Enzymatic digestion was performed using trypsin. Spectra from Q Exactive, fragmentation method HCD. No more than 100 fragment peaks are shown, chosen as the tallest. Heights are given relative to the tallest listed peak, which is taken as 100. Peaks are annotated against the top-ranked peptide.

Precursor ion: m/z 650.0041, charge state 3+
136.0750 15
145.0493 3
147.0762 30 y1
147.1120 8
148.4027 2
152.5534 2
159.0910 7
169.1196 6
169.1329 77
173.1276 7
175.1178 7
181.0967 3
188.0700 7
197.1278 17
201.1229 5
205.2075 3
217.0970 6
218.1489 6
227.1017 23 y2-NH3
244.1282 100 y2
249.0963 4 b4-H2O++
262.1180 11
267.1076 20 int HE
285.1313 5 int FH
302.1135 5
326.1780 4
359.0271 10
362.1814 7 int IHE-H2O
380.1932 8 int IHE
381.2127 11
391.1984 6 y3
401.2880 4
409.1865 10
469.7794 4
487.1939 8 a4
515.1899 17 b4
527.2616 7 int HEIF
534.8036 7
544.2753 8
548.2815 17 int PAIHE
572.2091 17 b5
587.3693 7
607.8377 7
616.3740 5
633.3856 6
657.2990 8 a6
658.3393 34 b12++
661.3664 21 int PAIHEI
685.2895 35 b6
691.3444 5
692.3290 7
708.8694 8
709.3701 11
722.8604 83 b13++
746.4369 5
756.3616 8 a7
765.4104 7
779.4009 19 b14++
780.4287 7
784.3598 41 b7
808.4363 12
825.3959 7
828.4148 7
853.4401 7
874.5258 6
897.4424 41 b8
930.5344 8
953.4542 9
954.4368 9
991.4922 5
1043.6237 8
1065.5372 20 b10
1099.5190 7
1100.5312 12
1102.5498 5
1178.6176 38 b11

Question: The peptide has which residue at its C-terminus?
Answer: Glutamine, i.e. Q.

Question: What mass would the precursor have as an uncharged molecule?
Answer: In daltons, 1946.990, from (m/z − 1.00728) × 3.

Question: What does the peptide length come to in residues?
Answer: Its length is 17 residues.

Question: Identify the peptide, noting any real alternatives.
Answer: DDFHGLVLPAIHEIFPQ
P(correct): 99%

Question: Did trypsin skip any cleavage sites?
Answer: Missed sites: 0.

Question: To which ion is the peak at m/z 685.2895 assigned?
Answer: m/z 685.2895 is labelled b6, which refers to the first 6 residues (DDFHGL), charge 1+.

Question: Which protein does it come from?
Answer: Larval serum protein 1 alpha chain (Lsp1alpha, P11995), residues 150 to 166.

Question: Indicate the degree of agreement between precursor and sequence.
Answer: From the calculated m/z, 650.0036, an error of +0.7 ppm follows.